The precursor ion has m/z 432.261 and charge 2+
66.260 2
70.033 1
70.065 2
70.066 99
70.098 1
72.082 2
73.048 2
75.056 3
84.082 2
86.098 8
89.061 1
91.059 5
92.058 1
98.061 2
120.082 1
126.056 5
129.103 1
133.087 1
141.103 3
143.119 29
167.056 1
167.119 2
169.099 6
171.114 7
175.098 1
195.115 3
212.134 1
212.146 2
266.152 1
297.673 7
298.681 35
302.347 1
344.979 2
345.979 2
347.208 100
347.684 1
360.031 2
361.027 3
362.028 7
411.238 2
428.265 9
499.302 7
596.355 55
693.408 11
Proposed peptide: GIPPAPRGV (0.98)
Mods: none
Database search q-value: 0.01
Precursor neutral mass: 862.507 Da
Marked peaks:
70.065 → imm. P
72.082 → imm. V
86.098 → imm. L/I
141.103 → internal PA-CO
143.119 → a2
167.119 → internal PP-CO
169.099 → internal PA
171.114 → b2
195.115 → internal PP
266.152 → internal PPA
298.681 → y6++
347.208 → y7++
411.238 → y4-NH3
428.265 → y4
499.302 → y5
596.355 → y6
693.408 → y7

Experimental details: The biological material was derived from Homo sapiens. HLA-I complexes immunoprecipitated with cross-linked W6/32 antibody from 10^8 cells, C18 desalting, iRT spike-in; Easy-nLC 1200 with 450 mm C18 column, 120 min gradient, Q Exactive HF-X, DDA Top20 and DIA. Experimental condition: strain: HAP1; material: cultured cells; extract: HLA class I immunopeptides (W6/32 immunoprecipitation). Digestion enzyme: none used. Acquired with HCD fragmentation.